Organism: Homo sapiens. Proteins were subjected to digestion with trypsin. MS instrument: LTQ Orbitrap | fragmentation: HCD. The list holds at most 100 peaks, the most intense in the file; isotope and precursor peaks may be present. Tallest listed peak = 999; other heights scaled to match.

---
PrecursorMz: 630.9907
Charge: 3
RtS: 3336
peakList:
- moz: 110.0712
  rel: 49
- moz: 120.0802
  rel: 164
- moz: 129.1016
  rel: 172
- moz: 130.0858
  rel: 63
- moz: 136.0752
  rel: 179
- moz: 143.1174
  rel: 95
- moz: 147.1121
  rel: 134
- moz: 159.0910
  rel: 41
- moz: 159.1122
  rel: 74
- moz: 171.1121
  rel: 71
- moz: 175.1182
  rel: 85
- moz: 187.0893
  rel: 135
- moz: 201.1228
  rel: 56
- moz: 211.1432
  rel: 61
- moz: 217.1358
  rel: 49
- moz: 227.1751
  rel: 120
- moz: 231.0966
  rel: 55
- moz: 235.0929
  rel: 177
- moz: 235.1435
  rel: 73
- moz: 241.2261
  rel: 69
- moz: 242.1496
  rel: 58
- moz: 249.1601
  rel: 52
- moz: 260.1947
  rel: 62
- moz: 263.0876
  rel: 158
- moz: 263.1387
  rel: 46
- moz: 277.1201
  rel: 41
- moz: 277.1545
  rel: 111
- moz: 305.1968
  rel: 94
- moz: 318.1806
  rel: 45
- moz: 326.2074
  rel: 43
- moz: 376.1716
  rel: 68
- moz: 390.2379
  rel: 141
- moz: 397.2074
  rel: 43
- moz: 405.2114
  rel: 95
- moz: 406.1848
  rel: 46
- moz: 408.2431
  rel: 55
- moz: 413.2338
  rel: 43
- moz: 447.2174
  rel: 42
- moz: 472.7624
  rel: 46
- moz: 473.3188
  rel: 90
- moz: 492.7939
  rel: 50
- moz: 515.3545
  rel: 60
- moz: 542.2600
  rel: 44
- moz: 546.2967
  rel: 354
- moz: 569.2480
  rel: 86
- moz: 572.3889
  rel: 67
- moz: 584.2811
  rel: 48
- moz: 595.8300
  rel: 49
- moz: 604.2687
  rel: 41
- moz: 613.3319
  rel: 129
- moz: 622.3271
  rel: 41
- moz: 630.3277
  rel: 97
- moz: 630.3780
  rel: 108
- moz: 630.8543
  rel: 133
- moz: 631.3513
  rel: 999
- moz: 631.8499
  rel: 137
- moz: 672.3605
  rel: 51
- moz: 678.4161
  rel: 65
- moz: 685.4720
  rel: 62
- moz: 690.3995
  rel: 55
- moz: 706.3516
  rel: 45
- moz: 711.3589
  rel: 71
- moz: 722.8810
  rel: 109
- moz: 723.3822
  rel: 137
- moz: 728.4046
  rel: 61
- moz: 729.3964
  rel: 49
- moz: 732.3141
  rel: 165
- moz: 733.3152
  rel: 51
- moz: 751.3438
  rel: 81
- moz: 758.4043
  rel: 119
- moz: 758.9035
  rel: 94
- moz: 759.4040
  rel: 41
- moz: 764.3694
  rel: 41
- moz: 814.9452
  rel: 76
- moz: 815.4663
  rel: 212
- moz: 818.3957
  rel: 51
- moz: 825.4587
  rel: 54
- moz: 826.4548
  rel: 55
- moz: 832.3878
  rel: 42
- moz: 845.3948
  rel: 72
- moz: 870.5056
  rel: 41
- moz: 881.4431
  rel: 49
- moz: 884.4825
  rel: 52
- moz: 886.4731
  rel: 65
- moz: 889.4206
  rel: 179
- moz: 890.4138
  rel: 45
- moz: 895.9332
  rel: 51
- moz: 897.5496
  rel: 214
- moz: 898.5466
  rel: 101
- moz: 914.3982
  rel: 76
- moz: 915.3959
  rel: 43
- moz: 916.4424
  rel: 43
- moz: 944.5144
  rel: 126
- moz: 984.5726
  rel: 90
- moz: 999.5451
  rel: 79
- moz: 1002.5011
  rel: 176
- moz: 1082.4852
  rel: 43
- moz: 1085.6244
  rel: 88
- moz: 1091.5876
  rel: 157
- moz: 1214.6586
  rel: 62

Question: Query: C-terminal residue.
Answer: Arginine, i.e. R.

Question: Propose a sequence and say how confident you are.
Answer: MMLATEETSPDLVGIKR
P(correct): 99%

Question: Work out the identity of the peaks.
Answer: 897.5496 [y8] | 235.0929 [a2] | 263.0876 [b2] | 723.3822 [y13++ M+1] | 758.4043 [y14++] | 722.8810 [y13++] | 898.5466 [y8 M+1] | 758.9035 [y14++ M+1] | 984.5726 [y9] | 473.3188 [y4] | 1085.6244 [y10] | 175.1182 [y1] | 814.9452 [y15++] | 376.1716 [b3] | 572.3889 [y5] | 1214.6586 [y11] | 685.4720 [y6] | 672.3605 [y12++] | 492.7939 [y9++] | 759.4040 [y14++ M+2]